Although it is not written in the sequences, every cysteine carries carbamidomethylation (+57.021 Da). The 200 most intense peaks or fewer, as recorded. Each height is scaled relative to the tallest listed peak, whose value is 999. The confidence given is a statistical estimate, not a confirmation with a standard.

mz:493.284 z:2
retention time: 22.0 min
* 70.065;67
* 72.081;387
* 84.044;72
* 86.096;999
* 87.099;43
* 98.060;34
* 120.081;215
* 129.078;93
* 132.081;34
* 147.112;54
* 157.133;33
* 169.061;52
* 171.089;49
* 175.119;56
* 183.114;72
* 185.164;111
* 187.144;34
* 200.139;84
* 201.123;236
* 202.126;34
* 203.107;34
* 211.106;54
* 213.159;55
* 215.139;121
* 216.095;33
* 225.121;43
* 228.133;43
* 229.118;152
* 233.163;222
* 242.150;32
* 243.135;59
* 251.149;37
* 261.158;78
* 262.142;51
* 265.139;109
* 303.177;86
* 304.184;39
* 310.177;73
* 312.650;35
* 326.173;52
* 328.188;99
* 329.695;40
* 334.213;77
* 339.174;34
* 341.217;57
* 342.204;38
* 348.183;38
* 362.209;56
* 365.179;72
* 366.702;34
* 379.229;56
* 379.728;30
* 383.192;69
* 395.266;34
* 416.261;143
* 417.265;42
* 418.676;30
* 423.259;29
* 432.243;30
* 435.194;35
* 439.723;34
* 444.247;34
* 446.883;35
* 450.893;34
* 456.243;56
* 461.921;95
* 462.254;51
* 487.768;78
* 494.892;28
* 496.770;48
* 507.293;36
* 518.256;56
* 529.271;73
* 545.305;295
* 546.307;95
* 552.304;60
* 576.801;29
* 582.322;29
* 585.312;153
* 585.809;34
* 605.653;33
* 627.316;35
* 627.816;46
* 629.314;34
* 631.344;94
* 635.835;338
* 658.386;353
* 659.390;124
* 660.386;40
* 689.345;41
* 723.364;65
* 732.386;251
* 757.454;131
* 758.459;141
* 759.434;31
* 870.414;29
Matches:
#1 EVVIELQR: very high
Modified residues: none | Monoisotopic mass: 984.5604 Da | From protein: Formate-dependent phosphoribosylglycinamide formyltransferase (purT, A0A7L9GLW9) | Residues: 26-33 | Measured neutral mass: 984.553 Da
Explained peaks:
86.10  immonium L/I
72.08  immonium V
658.39  y5
545.31  y4
201.12  a2
229.12  b2
416.26  y3
757.45  y6
659.39  y5 M+1
215.14  internal-IE-CO
185.16  internal-VI-CO
328.19  b3
546.31  y4 M+1
303.18  y2
310.18  b3-H2O
84.04  immonium E-H2O
552.30  b5-H2O
243.14  internal-IE
175.12  y1
379.23  y6++
213.16  internal-VI
211.11  b2-H2O
87.10  immonium L/I M+1
225.12  internal-IE-H2O
417.27  y3 M+1
329.70  y5++
342.20  internal-VIE
202.13  a2 M+1
242.15  internal-LQ
379.73  y6++ M+1
423.26  b4-H2O

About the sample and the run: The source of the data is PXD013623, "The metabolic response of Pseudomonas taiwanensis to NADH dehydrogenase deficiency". Sample source (organism): Pseudomonas taiwanensis. Sample conditions: strain: VLB120; material: cells. Protein digestion was performed with trypsin. MS instrument: 6550 iFunnel Q-TOF LC/MS.